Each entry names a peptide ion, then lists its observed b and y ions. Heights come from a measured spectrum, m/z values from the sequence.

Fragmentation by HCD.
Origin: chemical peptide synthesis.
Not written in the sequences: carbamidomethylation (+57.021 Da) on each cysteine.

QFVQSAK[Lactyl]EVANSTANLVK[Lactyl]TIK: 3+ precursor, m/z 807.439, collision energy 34
147.113	35	y1
260.197	17	y2
276.134	46	b2
361.245	58	y3
375.203	50	b3
431.227	26	b7++
495.748	23	b8++
503.261	24	b4
545.282	12	b9++
561.361	100	y4
590.293	12	b5
660.429	75	y5
661.330	33	b6
681.338	4	b12++
773.513	40	y6
861.446	28	b7
887.556	83	y7
958.593	87	y8
990.489	64	b8
1059.641	72	y9
1089.557	14	b9
1146.673	50	y10
1160.595	11	b10
1260.716	75	y11
1331.753	42	y12
1430.821	9	y13

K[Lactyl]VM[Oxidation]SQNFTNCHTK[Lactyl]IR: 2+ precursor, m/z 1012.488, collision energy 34
175.119	71	y1
288.203	36	y2
300.192	100	b2
447.227	63	b3
488.319	42	y3
589.367	62	y4
726.426	50	y5
776.361	13	b6

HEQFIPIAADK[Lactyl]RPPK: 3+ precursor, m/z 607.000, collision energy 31
147.113	34	y1
171.113	8	y3++
198.087	1	b3++
244.166	19	y2
249.163	1	y4++
267.109	34	b2
328.164	43	b5++
341.218	6	y3
349.221	20	y5++
376.690	34	b6++
395.167	13	b3
406.735	4	y6++
433.232	6	b7++
442.253	19	y7++
468.751	3	b8++
477.772	4	y8++
497.319	7	y4
504.269	2	b9++
542.236	65	b4
582.840	25	y10++
655.320	100	b5
697.436	30	y5
776.946	4	y13++
788.418	1	b13++
812.462	22	y6
841.467	6	y14++
865.457	9	b7
883.500	32	y7
936.494	18	b8
954.537	59	y8
1067.621	4	y9
1164.674	37	y10
1424.826	2	y12

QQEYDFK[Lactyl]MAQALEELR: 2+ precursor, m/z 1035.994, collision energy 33
175.119	26	y1
257.124	18	b2
288.203	29	y2
386.167	13	b3
417.246	21	y3
546.288	18	y4
659.372	20	y5
664.257	2	b5
730.409	37	y6
811.326	2	b6
858.468	32	y7
929.505	74	y8
1011.442	2	b7
1060.546	100	y9
1260.662	63	y10
1407.730	51	y11
1522.757	40	y12
1685.820	25	y13
1814.863	17	y14

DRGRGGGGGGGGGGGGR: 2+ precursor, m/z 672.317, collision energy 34
175.119	17	y1
272.135	4	b2
316.149	3	y9++
329.157	4	b3
346.183	3	y4
403.205	6	y5
460.226	6	y6
517.248	15	y7
574.269	100	y8
631.291	3	y9
656.322	8	b7

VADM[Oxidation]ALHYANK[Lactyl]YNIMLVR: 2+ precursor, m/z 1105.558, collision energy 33
171.113	28	b2
175.119	86	y1
274.187	12	y2
286.140	64	b3
387.271	23	y3
504.212	16	b5
518.312	16	y4
745.439	14	y6
797.414	20	y12++
908.502	16	y7
1108.618	17	y8
1222.661	27	y9
1293.698	100	y10
1456.762	57	y11
1593.821	36	y12